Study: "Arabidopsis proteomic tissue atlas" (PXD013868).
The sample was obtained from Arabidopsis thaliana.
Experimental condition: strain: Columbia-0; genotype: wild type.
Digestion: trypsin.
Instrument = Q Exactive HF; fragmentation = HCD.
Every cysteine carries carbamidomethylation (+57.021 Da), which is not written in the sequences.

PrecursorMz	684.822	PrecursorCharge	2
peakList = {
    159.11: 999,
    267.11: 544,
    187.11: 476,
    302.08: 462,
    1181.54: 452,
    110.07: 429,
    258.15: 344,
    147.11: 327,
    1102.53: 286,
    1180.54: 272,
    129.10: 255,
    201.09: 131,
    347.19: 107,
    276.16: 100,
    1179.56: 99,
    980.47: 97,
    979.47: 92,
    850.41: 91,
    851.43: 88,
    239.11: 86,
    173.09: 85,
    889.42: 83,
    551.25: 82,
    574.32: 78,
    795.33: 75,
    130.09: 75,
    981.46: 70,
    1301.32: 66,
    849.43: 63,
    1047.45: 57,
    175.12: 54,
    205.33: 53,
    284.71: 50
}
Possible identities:
1. HENVAEDLNAEK [secure]
Elemental formula: C56H89N17O23
Theoretical neutral mass: 1367.6317 Da
Identified fragments: 147.11: y1, 276.16: y2, 347.19: y3, 574.32: y5, 889.42: y8, 1102.53: y10, 267.11: b2, 551.25: b5, 795.33: b7, 129.10: y1-H2O, 130.09: y1-NH3, 258.15: y2-H2O, 239.11: a2, 110.07: imm H